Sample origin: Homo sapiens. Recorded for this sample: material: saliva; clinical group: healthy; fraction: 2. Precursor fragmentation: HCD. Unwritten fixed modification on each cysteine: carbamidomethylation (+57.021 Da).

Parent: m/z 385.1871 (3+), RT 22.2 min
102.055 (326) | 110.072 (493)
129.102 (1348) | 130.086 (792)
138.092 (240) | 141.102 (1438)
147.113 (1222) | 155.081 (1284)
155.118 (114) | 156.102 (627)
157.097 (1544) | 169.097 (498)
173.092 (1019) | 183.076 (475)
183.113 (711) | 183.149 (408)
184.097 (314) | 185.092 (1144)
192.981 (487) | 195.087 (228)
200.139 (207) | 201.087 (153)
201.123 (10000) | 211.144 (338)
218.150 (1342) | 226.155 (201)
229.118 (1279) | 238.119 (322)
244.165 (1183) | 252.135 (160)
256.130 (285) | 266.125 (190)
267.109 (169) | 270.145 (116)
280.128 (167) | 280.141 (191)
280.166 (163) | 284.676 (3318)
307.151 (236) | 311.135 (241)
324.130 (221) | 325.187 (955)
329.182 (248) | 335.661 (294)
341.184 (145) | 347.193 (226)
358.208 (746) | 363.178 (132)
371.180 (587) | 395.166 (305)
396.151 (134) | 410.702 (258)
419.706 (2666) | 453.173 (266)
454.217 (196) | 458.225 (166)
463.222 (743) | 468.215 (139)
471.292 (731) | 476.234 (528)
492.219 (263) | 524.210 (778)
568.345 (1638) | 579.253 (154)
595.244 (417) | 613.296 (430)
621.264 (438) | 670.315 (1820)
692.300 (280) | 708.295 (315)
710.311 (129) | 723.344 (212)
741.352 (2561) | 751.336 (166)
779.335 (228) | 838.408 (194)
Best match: DLSPAGHEEAK
Estimated confidence: 0.99
Calculated monoisotopic mass: 1152.5411 Da; Measured neutral mass: 1152.539 Da; Residues whose order the peaks leave open: D1-L2
Peak assignments: 147.113 is y1 | 218.150 is y2 | 347.193 is y3 | 476.234 is y4 | 613.296 is y5 | 307.151 is y5(2+) | 670.315 is y6 | 335.661 is y6(2+) | 741.352 is y7 | 371.180 is y7(2+) | 838.408 is y8 | 419.706 is y8(2+) | 280.141 is y8(3+) | 463.222 is y9(2+) | 229.118 is b2 | 129.102 is y1-18 | 130.086 is y1-17 | 200.139 is y2-18 | 329.182 is y3-18 | 458.225 is y4-18 | 723.344 is y7-18 | 410.702 is y8-18(2+) | 454.217 is y9-18(2+) | 201.123 is a2 | 141.102 is internal PA-28 | 157.097 is internal SP-28 | 169.097 is internal PA | 173.092 is internal EA-28 | 183.076 is internal EA-18 | 185.092 is internal SP | 195.087 is internal GH | 201.087 is internal EA | 238.119 is internal SPA-18 | 256.130 is internal SPA | 266.125 is internal AGH | 267.109 is internal HE | 324.130 is internal GHE | 363.178 is internal PAGH | 395.166 is internal AGHE | 396.151 is internal HEE | 453.173 is internal GHEE | 492.219 is internal PAGHE | 621.264 is internal PAGHEE | 102.055 is immonium E | 110.072 is immonium H